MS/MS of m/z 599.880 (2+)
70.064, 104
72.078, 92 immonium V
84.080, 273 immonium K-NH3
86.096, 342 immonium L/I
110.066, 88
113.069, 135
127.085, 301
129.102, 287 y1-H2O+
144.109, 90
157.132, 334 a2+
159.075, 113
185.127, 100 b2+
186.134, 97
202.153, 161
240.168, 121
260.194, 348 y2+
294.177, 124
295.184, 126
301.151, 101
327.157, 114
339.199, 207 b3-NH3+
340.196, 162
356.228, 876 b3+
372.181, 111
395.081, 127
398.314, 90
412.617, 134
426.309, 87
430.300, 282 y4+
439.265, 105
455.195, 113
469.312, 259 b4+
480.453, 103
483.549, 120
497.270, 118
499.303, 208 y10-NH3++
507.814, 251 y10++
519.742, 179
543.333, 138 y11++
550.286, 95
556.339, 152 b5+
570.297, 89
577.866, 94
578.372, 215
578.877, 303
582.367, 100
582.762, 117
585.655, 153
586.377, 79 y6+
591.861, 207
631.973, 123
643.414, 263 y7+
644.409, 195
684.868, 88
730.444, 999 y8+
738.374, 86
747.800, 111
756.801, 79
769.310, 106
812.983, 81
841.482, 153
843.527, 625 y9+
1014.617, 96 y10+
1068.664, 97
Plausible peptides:
#1 IAK[Carbamyl]LSGGVAVIK | 45%
#2 LAK[Carbamyl]LSGGVAVLK | 45%

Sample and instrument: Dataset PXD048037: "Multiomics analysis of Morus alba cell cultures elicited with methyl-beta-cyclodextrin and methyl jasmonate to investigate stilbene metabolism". Sample: Morus alba. Lyophilized cells washed, phenol protein extraction, methanol/ammonium acetate precipitation, trypsin digestion, C18 cleanup; Agilent 1290 UHPLC with AdvanceBio Peptide mapping column, 3-40% ACN gradient, 6550 iFunnel Q-TOF, Auto MS/MS top 20, label-free. Recorded for this sample: material: suspension culture cells; extract: total protein, phenol extraction, tryptic digest. Proteolysis was carried out with trypsin. Fragmentation by CID; spectra measured on 6550 iFunnel Q-TOF LC/MS.